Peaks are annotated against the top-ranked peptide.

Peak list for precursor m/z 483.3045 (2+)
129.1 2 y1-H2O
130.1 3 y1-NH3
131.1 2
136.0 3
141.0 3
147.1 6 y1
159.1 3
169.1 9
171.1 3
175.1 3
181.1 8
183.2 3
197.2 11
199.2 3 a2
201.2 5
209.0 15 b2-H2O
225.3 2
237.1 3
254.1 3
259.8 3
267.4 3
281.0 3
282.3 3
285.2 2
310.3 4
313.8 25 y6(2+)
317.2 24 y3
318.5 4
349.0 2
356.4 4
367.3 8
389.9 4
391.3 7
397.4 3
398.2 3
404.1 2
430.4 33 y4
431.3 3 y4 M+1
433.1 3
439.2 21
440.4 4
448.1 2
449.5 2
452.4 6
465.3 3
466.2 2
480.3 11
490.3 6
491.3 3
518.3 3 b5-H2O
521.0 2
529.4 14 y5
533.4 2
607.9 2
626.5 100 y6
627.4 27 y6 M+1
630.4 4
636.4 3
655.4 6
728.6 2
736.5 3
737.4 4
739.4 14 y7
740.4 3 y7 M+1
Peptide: EPIPVIGLK
Confidence: 99%
Modified residues: none
Molecular formula: C46H80N10O12
Calculated mass: 964.5957 Da
Order not fixed by the main ion series: E1-P2, G7-L8

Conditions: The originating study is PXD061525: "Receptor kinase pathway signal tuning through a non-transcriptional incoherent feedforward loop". Sample species: Arabidopsis thaliana. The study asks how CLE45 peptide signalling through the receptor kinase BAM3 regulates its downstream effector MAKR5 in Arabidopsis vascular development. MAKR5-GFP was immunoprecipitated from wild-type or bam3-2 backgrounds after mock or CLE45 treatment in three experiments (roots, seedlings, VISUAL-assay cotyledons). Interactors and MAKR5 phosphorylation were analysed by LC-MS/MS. Experimental condition: treatment: CLE45 peptide; material: roots; dose: 20 nM; time: 3 h treatment; extract: anti-GFP immunoprecipitate, gel lane 15-250 kDa. Peptides were generated by digestion with trypsin. Instrument for these spectra: Orbitrap Fusion. Fragments were measured at unit resolution, so match them within 0.5 m/z.